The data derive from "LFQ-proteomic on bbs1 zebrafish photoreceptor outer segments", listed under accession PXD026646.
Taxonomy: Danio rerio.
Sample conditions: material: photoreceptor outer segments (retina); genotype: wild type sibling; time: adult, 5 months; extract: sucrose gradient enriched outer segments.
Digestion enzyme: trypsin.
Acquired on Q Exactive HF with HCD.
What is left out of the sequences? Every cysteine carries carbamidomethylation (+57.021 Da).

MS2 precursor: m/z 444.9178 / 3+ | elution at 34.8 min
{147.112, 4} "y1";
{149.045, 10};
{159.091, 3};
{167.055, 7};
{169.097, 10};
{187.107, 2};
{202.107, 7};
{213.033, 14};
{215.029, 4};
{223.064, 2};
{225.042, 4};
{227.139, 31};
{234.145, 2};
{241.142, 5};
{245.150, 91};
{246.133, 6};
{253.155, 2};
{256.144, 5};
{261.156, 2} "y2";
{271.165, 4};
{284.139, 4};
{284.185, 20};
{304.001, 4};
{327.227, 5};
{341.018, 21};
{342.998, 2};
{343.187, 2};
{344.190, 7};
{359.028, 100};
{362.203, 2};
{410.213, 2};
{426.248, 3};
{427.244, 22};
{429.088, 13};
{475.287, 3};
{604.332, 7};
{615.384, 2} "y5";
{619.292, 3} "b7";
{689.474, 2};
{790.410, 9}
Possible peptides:
1. HVPGGGNVQILNK (fairly confident, 90%)
Elemental formula: C58H97N19O17 | Calculated mass: 1331.7310 Da | Precursor error: +0.4 ppm | Protein's organism: Danio rerio